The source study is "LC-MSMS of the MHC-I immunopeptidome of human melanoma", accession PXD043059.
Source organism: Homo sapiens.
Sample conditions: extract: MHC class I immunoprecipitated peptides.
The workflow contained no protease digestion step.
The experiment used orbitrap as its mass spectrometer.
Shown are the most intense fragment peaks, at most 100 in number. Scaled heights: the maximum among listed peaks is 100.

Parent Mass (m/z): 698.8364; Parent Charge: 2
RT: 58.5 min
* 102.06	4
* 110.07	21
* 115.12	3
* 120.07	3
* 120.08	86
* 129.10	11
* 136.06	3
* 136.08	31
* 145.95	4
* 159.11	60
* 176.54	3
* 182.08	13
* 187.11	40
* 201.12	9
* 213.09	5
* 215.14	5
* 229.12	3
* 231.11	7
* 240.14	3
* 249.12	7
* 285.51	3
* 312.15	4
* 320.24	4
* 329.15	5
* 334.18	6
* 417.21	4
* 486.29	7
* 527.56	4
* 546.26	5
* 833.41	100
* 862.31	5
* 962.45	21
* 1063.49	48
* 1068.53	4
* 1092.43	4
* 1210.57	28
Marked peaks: 182.08 is y1 +Y, 329.15 is y2 +F, 833.41 is y6, 417.21 is y6++, 962.45 is y7 +E, 1063.49 is y8 +T, 1210.57 is y9 +F, 187.11 is b2 +SV, 334.18 is b3 +F, 1068.53 is b9, 546.26 is b5-H2O, 159.11 is a2, 231.11 is int FT-H2O, 249.12 is int FT, 102.06 is imm. E, 110.07 is imm. H, 120.08 is imm. F, 136.08 is imm. Y
Best hit: SVFTEPNRHFY
Estimated confidence: 99%
Lower-ranked matches: nothing close
Theoretical neutral mass: 1395.6571 Da
Precursor mass error: +0.8 ppm
Matched intensity: 86%
Bonds covered: 6 of 10
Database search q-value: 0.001
Protein match: F-box only protein 33 (FBXO33, Q7Z6M2)
Position in protein: 535-545
Taxon: Homo sapiens
Measured neutral mass: 1395.658 Da
Stretches of unproven order: S1-V2, P6-H9